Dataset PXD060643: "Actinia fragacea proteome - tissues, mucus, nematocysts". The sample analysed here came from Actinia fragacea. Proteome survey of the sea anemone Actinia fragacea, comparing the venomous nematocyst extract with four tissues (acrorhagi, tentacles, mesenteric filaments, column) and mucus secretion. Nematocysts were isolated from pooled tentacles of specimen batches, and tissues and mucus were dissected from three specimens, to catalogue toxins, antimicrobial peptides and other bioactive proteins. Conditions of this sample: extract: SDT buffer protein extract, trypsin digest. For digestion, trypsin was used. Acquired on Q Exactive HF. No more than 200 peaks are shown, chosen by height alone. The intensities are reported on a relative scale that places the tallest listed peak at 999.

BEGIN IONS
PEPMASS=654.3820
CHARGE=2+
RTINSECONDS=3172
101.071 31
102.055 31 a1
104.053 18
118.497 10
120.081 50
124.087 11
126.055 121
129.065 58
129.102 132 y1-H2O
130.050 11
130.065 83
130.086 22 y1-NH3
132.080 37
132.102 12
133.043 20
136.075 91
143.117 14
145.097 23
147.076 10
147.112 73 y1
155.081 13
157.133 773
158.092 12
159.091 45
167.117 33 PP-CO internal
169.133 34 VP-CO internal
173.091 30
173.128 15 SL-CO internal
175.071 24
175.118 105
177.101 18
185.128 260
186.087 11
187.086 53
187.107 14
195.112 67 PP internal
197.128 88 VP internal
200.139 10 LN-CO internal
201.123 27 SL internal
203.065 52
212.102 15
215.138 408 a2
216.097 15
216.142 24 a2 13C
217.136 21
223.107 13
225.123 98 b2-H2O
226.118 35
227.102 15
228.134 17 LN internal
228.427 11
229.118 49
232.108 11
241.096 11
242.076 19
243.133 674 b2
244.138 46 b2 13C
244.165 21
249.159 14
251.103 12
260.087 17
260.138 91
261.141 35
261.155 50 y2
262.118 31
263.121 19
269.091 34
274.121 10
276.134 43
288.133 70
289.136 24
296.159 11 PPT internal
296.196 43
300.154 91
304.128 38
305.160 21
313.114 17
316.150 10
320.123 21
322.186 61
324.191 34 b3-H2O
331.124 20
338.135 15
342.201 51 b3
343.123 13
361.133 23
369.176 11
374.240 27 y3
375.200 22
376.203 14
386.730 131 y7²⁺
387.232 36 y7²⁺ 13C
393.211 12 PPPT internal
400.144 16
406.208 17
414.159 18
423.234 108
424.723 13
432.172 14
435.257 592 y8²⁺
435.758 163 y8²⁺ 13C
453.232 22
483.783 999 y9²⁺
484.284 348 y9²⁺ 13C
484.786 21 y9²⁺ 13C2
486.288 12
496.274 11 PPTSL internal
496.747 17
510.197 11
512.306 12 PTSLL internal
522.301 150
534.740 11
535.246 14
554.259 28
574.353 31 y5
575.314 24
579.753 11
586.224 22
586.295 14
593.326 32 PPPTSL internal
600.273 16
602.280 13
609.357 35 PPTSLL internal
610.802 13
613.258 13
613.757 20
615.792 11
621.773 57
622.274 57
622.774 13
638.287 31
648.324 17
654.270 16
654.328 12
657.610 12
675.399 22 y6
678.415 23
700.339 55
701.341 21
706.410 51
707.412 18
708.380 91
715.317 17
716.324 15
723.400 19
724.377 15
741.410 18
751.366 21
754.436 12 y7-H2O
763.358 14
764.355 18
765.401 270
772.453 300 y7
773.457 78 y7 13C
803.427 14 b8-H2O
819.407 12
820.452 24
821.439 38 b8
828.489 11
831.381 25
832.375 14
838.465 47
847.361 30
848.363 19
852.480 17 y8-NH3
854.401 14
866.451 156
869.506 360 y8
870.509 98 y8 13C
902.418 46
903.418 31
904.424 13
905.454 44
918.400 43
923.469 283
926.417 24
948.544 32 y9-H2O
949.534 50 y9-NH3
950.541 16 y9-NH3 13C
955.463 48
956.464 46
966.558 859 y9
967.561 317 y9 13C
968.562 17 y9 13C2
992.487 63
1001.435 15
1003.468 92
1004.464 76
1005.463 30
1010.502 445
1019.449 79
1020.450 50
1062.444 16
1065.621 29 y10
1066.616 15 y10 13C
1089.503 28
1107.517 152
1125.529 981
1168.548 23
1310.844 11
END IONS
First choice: ELVPPPTSLLNK
Confidence: very high
Molecular formula: C60H102N14O18
Calculated monoisotopic mass: 1306.7497 Da
Intensity explained: 47%
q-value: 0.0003
Neutral mass: 1306.749 Da
Residues whose order the peaks leave open: E1-L2
Probably co-isolated: ELVSSYIELYDSNKDGK (3+), giving y6 648.32, y7 763.36, y8 926.42, y10 1168.55